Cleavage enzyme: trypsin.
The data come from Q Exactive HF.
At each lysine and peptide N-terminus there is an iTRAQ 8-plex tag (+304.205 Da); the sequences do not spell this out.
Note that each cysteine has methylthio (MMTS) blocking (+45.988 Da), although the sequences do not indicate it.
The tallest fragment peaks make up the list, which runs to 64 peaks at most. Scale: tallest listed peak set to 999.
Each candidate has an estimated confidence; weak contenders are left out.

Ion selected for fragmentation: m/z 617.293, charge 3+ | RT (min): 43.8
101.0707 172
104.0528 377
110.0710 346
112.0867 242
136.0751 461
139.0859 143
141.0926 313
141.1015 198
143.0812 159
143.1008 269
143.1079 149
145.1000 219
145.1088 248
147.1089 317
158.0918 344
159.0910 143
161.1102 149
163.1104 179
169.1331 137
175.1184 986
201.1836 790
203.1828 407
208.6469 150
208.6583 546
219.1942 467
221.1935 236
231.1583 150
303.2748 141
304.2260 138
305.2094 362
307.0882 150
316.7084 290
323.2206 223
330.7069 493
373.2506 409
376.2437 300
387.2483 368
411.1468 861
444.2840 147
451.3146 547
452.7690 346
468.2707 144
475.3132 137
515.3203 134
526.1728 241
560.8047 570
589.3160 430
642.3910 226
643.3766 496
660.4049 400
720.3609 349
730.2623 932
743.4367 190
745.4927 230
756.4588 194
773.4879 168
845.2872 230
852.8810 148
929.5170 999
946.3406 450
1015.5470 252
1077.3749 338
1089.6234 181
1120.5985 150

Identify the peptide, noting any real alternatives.
RAQIMTDGFN(deam)SCR
Assignment confidence: very strong, 99%

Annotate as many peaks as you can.
y1 at 175.1184, y3 at 411.1468, y4 at 526.1728, y6 at 730.2623, y7 at 845.2872, y8 at 946.3406, y9 at 1077.3749, b1^2 at 231.1583, b3 at 660.4049, b3^2 at 330.7069, b4 at 773.4879, b4^2 at 387.2483, b5^2 at 452.7690, b7 at 1120.5985, b7^2 at 560.8047, b8^2 at 589.3160, b10^2 at 720.3609, y1-NH3 at 158.0918, y2-NH3 at 307.0882, b2-NH3 at 515.3203, b3-H2O at 642.3910, b3-NH3 at 643.3766, b4-NH3 at 756.4588, a4 at 745.4927, imm Q at 101.0707, imm M at 104.0528, imm R-NH3 at 112.0867, intact tag at 305.2094

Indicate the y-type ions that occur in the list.
y1, y3, y4, y6, y7, y8 and y9.

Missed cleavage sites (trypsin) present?
The peptide has 1, after R1.

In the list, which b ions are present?
b1, b3, b4, b5, b7, b8 and b10.